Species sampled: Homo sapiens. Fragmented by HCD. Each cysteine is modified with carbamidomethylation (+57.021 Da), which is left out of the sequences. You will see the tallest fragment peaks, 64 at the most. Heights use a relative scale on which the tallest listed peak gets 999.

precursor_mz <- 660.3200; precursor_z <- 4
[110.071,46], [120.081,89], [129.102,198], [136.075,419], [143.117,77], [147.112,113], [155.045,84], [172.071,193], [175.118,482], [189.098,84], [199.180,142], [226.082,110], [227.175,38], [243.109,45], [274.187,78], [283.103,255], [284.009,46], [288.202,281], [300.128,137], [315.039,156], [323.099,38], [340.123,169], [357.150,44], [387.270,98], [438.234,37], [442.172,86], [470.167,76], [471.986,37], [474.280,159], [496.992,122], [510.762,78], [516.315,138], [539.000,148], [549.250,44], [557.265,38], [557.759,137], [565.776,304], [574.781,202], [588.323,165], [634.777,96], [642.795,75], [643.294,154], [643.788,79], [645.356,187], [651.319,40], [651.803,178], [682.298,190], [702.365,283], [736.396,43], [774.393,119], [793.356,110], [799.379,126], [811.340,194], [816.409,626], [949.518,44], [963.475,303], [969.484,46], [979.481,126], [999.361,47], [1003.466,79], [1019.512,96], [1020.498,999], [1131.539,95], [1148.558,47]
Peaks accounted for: y1 at 175.118; y2 at 288.202; y3 at 474.280; y4 at 588.323; y5 at 702.365; y6 at 816.409; y7 at 963.475; y8 at 1020.498; y9 at 1148.558; y9^2 at 574.781; y6-17 at 799.379; y8-17 at 1003.466; y9-17 at 1131.539; b12-18^2 at 651.319; b12-17^2 at 651.803; int GN at 172.071; int NQ at 243.109; int GNQ at 300.128; int GNQG at 357.150; immonium F at 120.081
Ranking:
1) GESM[Oxidation]AQPLSVFRGNQGFNNNWLR | 90%
Mods: oxidation on M4; Molecular formula: C114H172N36O35S; Calculated monoisotopic mass: 2637.2507 Da; Matched intensity: 48%; Bond coverage: 9 of 22; From protein: Cartilage acidic protein 1 (CRTAC1, Q9NQ79); Order not fixed by the main ion series: G1-N14